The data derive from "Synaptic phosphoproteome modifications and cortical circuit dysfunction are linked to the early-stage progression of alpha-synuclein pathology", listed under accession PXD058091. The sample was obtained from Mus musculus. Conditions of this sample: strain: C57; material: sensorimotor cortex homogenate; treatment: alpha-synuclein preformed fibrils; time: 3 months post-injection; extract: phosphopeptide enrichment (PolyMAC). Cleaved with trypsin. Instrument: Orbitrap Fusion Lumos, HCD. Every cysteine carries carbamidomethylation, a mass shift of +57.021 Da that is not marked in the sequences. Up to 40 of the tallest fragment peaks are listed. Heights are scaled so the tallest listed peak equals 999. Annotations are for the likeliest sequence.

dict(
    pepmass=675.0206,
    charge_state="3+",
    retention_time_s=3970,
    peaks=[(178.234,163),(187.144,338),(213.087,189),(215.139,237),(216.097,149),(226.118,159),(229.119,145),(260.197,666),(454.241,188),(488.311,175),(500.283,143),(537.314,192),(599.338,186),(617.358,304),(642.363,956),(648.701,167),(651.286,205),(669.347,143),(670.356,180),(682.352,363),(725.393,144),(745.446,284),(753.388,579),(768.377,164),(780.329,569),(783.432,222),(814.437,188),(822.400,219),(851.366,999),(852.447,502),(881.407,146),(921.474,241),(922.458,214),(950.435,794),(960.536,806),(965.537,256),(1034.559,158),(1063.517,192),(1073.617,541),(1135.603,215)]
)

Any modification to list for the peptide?
Yes. To be listed: phosphorylation on S3.

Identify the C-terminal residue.
Lysine, written K.

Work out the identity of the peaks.
SQ internal	216.097
EV internal	229.119
y(2)	260.197
b(4)-H3PO4	454.241
y(4)	488.311
y(9)²⁺	537.314
y(5)-H2O	599.338
parent-H3PO4³⁺	642.363
b(5)	651.286
parent-NH3³⁺	669.347
b(6)-H3PO4	682.352
y(6)	745.446
b(7)-H3PO4	753.388
b(13)²⁺	768.377
b(6)	780.329
b(7)	851.366
b(8)	950.435
y(8)	960.536
b(9)-H3PO4	965.537
b(9)	1063.517
y(9)	1073.617

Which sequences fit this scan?
RVS[Phospho]EVEAVLSQKEVELK (confident)